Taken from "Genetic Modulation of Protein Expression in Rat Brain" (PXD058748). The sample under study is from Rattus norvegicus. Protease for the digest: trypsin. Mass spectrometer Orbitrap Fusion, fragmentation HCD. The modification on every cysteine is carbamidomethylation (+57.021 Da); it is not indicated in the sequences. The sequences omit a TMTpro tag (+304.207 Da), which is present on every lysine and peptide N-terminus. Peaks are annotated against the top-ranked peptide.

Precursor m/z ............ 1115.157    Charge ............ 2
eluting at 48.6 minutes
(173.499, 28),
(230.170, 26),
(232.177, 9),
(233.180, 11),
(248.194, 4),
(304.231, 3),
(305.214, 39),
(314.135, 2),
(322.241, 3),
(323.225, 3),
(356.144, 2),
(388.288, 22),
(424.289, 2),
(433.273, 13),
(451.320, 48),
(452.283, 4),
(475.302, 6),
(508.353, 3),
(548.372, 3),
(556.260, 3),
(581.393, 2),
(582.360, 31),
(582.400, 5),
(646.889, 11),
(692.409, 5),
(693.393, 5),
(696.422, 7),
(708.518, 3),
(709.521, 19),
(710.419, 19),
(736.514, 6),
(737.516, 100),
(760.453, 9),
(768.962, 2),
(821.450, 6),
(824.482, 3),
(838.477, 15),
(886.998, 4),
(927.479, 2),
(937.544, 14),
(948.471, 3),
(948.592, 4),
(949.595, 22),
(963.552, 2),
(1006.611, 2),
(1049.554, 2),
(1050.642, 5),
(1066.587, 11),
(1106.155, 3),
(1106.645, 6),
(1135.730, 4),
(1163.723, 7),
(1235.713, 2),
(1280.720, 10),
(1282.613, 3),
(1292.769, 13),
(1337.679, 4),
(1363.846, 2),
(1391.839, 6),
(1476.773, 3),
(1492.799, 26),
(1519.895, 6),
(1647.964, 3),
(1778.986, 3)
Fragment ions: 305.214 = cleaved tag, 314.135 = PDT internal, 451.320 = y1, 556.260 = PDTIE internal, 582.360 = y2, 646.889 = b6(2+), 692.409 = y3-18, 693.393 = y3-17, 696.422 = b7(2+), 709.521 = a1, 710.419 = y3, 737.516 = b1, 760.453 = b8(2+), 821.450 = y4-17, 824.482 = b9(2+), 838.477 = y4, 937.544 = y5, 949.595 = b3, 1049.554 = y6-17, 1050.642 = b4, 1066.587 = y6, 1106.155 = p-18(2+), 1106.645 = p-17(2+), 1135.730 = a5, 1163.723 = b5, 1280.720 = y8, 1292.769 = b6, 1363.846 = a7, 1391.839 = b7, 1492.799 = y10, 1519.895 = b8, 1647.964 = b9, 1778.986 = b10
First choice: KPDTIEVQQMK
ID confidence: secure, 99%
Runners-up: nothing close
Elemental formula: C80[13C]21H172N18[15N]6O28S
Theoretical neutral mass: 2228.3020 Da
Share of listed intensity explained: 71%
Bond coverage: 9 of 10
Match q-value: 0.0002
Precursor neutral mass: 2228.299 Da
Order taken from the database: P2-D3